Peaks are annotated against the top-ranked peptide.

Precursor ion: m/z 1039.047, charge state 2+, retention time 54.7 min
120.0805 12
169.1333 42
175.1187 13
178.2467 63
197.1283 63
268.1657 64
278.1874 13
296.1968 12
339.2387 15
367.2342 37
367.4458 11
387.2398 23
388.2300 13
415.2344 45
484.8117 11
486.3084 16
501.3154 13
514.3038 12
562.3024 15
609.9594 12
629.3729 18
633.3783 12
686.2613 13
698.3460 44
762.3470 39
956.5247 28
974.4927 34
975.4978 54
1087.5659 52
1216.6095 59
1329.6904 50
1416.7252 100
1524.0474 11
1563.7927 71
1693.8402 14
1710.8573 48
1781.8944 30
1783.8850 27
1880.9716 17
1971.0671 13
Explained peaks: 120.0805 = immonium F, 169.1333 = a2, 175.1187 = y1, 197.1283 = b2, 268.1657 = PVA internal, 278.1874 = b3-H2O, 296.1968 = b3, 339.2387 = a4, 367.2342 = b4, 388.2300 = y3, 415.2344 = PVAF internal, 486.3084 = a5, 501.3154 = y4, 514.3038 = b5, 562.3024 = PVAFF internal, 629.3729 = y5, 956.5247 = y8, 1087.5659 = y9, 1216.6095 = y10, 1329.6904 = y11, 1416.7252 = y12, 1563.7927 = y13, 1693.8402 = y14-NH3, 1710.8573 = y14, 1781.8944 = y15, 1880.9716 = y16
Leading candidate: VPVAFFSLEMNNVQLVNR (almost certain, 99%)
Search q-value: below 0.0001 | Measured neutral mass: 2076.079 Da | Residues the ladder does not order: V1-P2, N11-V13, V16-N17

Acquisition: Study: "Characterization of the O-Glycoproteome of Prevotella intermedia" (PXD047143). Sample organism: Prevotella intermedia ATCC 25611 = DSM 20706. Prevotella intermedia was fractionated into membrane, soluble, detergent-extracted inner membrane and outer membrane vesicle samples to characterise its O-glycoproteome. Some membrane and vesicle samples were partially deglycosylated with trifluoromethanesulfonic acid. Proteins were separated by SDS-PAGE into 12 gel segments, digested and analysed by LC-MS/MS. Recorded for this sample: strain: ATCC 25611. The peptides result from digestion with trypsin. Mass spectrometer used: Orbitrap Fusion Lumos.